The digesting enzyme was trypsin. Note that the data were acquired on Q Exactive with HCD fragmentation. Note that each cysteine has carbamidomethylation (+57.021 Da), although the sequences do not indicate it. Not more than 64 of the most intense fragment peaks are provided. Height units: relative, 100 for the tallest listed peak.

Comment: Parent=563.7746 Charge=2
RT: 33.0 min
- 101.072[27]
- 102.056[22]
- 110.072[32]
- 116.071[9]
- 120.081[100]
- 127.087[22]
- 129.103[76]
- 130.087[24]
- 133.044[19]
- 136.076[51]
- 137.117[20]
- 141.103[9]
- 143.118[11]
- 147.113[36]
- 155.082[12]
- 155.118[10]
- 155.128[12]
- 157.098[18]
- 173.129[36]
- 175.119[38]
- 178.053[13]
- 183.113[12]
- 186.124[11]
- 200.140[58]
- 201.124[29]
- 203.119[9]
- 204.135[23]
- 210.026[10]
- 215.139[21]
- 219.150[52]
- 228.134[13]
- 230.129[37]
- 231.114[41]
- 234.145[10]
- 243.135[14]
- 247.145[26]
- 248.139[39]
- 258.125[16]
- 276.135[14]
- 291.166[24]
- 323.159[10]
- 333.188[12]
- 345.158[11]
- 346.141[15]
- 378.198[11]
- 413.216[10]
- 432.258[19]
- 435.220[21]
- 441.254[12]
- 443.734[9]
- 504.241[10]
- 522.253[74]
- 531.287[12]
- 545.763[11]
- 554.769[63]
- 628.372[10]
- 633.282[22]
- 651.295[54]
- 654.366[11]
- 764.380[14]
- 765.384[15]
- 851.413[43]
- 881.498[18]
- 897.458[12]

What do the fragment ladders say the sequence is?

Precursor neutral mass is 1125.535 Da (m/z 563.7746, charge state 2+).

y-ion ladder, read starting at the C-terminus, from H2O plus a proton (19.018):
y1 147.113: +128.095 = K
y2 204.135: +57.022 = G
y3 291.166: +87.031 = S
y4 378.198: +87.032 = S
y5 435.220: +57.022 = G
y6 522.253: +87.033 = S
y7 651.295: +129.042 = E
y8 764.380: +113.085 = L/I
y9 851.413: +87.033 = S
From the last y ion up to MH+: 275.13 = a mass that would fit F + Q, or K + M(+15.99)

These singly charged ions give only part of the sequence: <gap 275.13>SLESGSSGK. L is written for L/I.

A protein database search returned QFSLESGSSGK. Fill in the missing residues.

275.13 Da is QF, whose residues add up to 275.127.
The whole peptide comes to 1125.530 Da, against 1125.535 measured.

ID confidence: 99%
Marked peaks: 101.072 = a1; 102.056 = immonium E; 120.081 = immonium F; 129.103 = y1-H2O; 130.087 = y1-NH3; 147.113 = y1; 173.129 = int(SL-CO); 183.113 = int(SL-H2O); 186.124 = y2-H2O; 201.124 = int(SL); 204.135 = y2; 215.139 = int(LE-CO); 243.135 = int(LE); 248.139 = a2; 258.125 = b2-H2O; 276.135 = b2; 291.166 = y3; 345.158 = b3-H2O; 346.141 = b3-NH3; 378.198 = y4; 435.220 = y5; 504.241 = y6-H2O; 522.253 = y6; 554.769 = prec-H2O 2+; 633.282 = y7-H2O; 651.295 = y7; 764.380 = y8; 851.413 = y9